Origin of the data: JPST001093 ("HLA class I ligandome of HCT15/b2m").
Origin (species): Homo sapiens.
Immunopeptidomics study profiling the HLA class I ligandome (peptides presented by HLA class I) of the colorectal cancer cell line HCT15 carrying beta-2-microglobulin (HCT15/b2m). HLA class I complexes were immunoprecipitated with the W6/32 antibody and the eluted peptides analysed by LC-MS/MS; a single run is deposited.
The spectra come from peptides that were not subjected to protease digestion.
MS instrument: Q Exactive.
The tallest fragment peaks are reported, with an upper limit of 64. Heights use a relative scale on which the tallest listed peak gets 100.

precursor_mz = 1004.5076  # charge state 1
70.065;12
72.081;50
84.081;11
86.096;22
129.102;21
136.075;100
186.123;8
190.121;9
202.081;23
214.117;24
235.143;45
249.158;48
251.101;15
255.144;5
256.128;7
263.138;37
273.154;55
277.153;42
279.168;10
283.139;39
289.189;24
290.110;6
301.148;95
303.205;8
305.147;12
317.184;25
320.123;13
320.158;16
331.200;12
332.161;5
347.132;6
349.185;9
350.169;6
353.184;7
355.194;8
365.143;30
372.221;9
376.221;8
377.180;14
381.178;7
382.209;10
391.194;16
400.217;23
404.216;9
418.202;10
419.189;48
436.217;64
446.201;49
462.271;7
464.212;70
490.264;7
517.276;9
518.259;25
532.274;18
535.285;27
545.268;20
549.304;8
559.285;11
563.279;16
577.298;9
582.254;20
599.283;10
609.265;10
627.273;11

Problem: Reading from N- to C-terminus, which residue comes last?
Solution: Phenylalanine, i.e. F.

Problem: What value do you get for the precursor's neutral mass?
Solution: Neutral mass = 1 × (m/z − 1.00728) = 1003.500 Da.

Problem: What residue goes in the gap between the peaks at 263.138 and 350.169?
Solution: Spacing 87.031 -> serine (S), residue mass 87.032.

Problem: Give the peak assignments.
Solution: 279.168 (y2 +LF); 263.138 (b2 +VY); 350.169 (b3 +S); 464.212 (b5 +GG); 563.279 (b6 +V); 446.201 (b5-H2O); 545.268 (b6-H2O); 235.143 (a2); 436.217 (a5); 535.285 (a6); 202.081 (int(SGG)); 214.117 (int(GGV)); 301.148 (int(SGGV)); 320.158 (int(GVY)); 365.143 (int(YSGG)); 376.221 (int(VYL)); 377.180 (int(GGVY)); 72.081 (imm V); 86.096 (imm L/I); 136.075 (imm Y)

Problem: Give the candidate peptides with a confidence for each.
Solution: VYSGGVYLF
P(correct): 0.99

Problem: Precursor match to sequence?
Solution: Expected m/z 1004.5088; deviation -1.2 ppm.